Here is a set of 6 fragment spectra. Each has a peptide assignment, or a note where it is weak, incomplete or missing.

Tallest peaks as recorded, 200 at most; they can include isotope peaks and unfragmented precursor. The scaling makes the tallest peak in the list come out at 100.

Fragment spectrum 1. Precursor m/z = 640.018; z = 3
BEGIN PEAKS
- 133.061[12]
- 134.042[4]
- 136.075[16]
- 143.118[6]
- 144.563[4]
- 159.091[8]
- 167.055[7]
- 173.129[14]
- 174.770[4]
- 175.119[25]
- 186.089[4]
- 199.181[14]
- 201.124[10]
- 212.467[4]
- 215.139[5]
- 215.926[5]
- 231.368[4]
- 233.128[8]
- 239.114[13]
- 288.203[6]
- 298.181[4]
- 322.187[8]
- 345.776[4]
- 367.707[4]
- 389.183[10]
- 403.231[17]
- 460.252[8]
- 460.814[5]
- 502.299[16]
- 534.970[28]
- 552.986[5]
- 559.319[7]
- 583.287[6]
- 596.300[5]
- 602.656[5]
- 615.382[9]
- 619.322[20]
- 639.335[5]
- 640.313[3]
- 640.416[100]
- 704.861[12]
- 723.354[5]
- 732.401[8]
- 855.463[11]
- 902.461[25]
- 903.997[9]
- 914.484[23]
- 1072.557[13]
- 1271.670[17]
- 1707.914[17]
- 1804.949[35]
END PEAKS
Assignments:
175.12  y1
403.23  y3
502.30  y4
615.38  y5
902.46  y7
1072.56  y9
1271.67  y11
704.86  y12++
1707.91  y15
1804.95  y16
298.18  b3
322.19  int(LHA)
First choice: IPSVLHAQGLDD(+57.02)IVVER
Match probability: 0.40
Competing matches: IPSVLHAQGLD(+57.02)DIVVER (confidence 0.35)
These differ only in where the modification sits.
Precursor neutral mass: 1917.032 Da

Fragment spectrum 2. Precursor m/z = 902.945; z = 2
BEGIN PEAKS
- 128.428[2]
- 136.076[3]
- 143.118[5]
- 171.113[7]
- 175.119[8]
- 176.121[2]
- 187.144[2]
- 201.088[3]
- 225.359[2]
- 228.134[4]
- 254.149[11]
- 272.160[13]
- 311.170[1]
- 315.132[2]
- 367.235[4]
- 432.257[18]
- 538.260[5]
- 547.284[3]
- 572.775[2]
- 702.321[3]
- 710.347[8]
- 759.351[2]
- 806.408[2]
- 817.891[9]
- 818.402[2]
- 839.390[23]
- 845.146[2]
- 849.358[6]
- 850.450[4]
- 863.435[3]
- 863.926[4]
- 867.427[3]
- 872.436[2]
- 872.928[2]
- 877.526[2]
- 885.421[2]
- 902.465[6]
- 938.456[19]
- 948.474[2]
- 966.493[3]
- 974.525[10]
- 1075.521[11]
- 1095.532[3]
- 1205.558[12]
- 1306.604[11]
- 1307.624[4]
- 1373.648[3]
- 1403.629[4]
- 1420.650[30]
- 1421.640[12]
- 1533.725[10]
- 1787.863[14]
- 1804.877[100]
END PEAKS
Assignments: none
First choice: none found
Precursor neutral mass: 1803.875 Da

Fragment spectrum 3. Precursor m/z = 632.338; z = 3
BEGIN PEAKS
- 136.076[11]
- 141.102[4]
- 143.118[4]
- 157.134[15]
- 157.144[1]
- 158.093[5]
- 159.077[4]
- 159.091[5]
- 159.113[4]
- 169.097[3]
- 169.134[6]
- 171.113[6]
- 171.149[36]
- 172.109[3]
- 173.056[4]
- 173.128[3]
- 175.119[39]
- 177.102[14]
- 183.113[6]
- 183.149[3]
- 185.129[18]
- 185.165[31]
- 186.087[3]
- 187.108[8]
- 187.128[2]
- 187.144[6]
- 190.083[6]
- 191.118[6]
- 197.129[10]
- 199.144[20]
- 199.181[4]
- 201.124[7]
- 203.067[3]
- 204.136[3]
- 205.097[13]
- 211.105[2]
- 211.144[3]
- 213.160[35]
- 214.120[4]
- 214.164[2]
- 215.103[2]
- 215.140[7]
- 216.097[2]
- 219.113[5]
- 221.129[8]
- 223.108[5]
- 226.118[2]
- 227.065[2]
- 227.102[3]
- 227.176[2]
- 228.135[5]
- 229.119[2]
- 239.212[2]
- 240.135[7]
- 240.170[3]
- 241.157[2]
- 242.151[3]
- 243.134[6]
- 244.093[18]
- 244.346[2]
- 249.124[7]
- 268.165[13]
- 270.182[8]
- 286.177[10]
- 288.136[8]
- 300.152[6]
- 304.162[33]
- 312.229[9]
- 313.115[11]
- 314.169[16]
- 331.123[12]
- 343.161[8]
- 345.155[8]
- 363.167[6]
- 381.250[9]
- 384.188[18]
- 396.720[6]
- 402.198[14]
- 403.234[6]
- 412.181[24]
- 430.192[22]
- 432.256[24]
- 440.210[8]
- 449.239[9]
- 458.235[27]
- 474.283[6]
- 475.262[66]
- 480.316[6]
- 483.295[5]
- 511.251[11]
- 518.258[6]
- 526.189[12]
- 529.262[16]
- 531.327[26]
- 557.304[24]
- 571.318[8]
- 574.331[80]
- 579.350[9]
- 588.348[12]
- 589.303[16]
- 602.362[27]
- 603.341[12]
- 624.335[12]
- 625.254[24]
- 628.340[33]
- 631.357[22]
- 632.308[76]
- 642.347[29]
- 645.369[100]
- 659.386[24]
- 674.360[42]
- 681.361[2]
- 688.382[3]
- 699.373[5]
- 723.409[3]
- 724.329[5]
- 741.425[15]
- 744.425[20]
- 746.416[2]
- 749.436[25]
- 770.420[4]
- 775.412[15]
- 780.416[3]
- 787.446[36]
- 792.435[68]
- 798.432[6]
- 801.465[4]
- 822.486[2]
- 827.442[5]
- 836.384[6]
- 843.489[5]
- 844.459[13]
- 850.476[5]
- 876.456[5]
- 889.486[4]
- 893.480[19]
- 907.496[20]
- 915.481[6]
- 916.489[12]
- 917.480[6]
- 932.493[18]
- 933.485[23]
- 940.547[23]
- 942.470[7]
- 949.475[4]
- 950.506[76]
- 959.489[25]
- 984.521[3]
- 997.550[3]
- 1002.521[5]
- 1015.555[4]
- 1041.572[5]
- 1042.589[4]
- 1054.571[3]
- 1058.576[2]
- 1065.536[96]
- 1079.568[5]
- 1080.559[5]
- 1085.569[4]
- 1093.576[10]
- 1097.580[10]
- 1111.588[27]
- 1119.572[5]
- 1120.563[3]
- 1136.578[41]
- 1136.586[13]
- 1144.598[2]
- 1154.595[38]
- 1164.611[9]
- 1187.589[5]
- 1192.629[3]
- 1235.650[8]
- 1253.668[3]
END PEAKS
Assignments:
175.12  y1
304.16  y2
475.26  y3
574.33  y4
645.37  y5
792.44  y6
396.72  y6++
893.48  y7
950.51  y8
1097.58  y9
1154.60  y10
1253.67  y11
244.09  b3
331.12  b4
430.19  b5
529.26  b6
642.35  b7
798.43  b9
1002.52  b11
158.09  y1-NH3
458.24  y3-NH3
557.30  y4-NH3
628.34  y5-NH3
775.41  y6-NH3
876.46  y7-NH3
932.49  y8-H2O
933.49  y8-NH3
1079.57  y9-H2O
1136.59  y10-H2O
1235.65  y11-H2O
313.12  b4-H2O
412.18  b5-H2O
511.25  b6-H2O
624.34  b7-H2O
723.41  b8-H2O
780.42  b9-H2O
984.52  b11-H2O
1085.57  b12-H2O
216.10  a3
402.20  a5
143.12  int(AV-CO)
159.08  int(GT)
159.11  int(SV-CO)
169.10  int(SV-H2O)
171.11  int(AV)
171.15  int(VV-CO)
173.06  int(GD)
177.10  int(GF-CO)
185.17  int(VL-CO)
187.11  int(SV)
191.12  int(FA-CO)
199.14  int(VV)
203.07  int(DS)
205.10  int(GF)
213.16  int(VL)
219.11  int(FA)
221.13  int(TF-CO)
249.12  int(TF)
268.17  int(SVV-H2O)
270.18  int(LVG)
286.18  int(SVV)
312.23  int(VVL)
363.17  int(GFGT)
214.16  int(VL) isotope
First choice: AGDSVVLVGFGTFAVK(+43.01)ER
Match probability: 0.90
Competing matches: -
Theoretical neutral mass: 1893.9949 Da | Taxon: Pseudomonas aeruginosa | Precursor neutral mass: 1893.992 Da

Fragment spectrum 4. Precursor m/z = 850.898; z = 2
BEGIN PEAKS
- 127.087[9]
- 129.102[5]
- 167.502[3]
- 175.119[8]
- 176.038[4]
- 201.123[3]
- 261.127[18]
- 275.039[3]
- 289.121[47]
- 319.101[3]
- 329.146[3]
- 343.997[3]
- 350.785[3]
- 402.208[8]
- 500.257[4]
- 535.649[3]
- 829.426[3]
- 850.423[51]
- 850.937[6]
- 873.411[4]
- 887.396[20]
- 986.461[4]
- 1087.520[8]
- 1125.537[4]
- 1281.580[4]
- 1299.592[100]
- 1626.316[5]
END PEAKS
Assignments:
175.12  y1
500.26  y4
887.40  y9
986.46  y10
1087.52  y11
1299.59  y13
176.04  b1
289.12  b2
402.21  b3
1281.58  y13-H2O
261.13  a2
201.12  int(TV)
First choice: (+27.99)-M(+15.99)LLPDTVGTGGDSHTR
Match probability: 0.90
Competing matches: -
Theoretical neutral mass: 1699.7835 Da | Taxon: Pseudomonas aeruginosa | Precursor neutral mass: 1699.781 Da

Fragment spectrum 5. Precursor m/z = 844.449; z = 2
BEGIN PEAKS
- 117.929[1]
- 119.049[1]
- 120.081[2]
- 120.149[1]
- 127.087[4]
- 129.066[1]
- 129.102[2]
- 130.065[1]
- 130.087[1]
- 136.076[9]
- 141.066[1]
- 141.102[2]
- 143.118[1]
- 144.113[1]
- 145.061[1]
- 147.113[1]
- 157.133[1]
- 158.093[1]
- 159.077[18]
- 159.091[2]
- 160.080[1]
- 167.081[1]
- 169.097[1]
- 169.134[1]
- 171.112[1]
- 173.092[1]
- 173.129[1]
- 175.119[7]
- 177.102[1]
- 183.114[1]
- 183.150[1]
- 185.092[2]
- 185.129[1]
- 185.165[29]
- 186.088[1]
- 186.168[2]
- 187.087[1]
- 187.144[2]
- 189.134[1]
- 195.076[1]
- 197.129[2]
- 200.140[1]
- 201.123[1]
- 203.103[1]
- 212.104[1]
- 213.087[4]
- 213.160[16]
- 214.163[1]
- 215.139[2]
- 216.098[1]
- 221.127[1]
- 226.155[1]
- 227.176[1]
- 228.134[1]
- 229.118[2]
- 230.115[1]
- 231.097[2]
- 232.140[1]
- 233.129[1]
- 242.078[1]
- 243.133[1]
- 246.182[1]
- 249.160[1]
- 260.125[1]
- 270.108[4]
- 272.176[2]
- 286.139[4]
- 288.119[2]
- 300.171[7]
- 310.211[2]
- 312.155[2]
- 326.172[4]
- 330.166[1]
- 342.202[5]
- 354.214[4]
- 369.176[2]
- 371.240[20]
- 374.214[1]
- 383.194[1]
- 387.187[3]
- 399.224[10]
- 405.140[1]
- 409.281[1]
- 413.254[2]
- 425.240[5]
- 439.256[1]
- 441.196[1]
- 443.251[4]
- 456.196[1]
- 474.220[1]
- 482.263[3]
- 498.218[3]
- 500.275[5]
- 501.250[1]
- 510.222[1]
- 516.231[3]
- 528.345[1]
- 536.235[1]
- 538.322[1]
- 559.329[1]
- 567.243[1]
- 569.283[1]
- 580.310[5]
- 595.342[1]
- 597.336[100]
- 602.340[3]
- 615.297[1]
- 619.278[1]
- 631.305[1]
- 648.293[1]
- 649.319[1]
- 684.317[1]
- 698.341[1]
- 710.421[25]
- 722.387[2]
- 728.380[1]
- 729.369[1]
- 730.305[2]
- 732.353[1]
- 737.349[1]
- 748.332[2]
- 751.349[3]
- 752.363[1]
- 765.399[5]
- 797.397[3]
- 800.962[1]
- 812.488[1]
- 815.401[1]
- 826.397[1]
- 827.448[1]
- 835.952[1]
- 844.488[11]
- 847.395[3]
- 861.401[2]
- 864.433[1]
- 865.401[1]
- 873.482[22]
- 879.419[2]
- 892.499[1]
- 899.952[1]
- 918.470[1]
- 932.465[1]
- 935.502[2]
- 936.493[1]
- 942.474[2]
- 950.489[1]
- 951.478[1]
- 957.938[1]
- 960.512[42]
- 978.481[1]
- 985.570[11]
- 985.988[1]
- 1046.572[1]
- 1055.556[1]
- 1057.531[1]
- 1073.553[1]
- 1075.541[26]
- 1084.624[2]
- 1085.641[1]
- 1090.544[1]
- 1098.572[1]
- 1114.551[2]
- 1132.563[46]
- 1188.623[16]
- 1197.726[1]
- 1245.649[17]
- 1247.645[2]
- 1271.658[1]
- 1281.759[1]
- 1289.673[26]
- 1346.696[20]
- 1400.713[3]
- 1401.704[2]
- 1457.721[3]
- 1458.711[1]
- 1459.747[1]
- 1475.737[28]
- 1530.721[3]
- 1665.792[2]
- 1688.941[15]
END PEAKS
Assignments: none
First choice: unassigned
Precursor neutral mass: 1686.883 Da

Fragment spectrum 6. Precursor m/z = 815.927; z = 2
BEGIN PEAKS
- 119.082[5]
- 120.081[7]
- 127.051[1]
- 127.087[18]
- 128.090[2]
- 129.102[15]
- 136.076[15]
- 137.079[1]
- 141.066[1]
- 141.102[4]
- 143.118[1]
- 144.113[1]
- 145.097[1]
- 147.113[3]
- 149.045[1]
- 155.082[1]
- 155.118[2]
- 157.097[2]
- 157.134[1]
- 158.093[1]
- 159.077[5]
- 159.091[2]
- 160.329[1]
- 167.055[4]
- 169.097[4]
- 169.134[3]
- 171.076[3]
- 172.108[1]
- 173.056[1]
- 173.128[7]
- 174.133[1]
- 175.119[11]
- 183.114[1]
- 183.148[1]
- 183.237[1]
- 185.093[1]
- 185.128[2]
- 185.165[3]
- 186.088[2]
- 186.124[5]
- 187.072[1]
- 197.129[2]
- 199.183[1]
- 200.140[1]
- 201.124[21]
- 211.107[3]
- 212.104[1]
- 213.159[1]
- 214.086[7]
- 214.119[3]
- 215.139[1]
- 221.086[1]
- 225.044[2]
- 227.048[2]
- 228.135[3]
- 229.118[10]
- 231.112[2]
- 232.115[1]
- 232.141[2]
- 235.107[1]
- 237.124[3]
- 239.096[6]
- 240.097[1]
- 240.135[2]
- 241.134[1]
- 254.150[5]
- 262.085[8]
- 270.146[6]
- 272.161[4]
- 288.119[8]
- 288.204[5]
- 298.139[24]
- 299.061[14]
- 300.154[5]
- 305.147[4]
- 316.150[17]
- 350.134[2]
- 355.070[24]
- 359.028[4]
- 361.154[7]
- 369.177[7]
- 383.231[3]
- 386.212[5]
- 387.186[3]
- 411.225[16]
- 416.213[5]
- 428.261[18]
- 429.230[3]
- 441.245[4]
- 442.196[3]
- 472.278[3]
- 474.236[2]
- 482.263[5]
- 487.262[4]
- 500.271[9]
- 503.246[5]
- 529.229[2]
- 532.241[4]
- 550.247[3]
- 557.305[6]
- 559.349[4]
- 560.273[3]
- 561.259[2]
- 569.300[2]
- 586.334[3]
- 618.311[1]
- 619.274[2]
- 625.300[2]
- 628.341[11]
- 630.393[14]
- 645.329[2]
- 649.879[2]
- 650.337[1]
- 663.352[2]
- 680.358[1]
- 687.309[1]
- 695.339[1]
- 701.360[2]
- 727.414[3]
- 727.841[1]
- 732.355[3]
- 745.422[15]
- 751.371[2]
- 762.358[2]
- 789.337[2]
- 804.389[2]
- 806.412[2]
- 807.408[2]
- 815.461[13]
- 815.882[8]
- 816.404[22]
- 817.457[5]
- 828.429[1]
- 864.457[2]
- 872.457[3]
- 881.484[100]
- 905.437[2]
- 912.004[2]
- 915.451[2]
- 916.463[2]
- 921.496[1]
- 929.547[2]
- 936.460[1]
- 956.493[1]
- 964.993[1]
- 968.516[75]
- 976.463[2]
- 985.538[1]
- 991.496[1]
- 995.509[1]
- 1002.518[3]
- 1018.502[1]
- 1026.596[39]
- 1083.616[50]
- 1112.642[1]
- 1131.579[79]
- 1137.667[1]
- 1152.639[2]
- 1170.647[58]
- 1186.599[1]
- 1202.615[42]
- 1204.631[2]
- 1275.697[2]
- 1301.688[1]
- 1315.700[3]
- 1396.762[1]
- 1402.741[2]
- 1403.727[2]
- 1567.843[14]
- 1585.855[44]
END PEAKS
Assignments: none
First choice: no confident match
Precursor neutral mass: 1629.839 Da

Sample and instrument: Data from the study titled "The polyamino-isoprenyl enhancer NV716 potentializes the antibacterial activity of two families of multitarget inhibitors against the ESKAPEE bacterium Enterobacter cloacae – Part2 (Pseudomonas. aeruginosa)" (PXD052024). Sample: Pseudomonas aeruginosa BWHPSA046. Proteolysis was carried out with trypsin. The measurements were made on Q Exactive Plus. These are deconvoluted peaks, so an ion of higher charge, the precursor included, can appear at its 1+ m/z.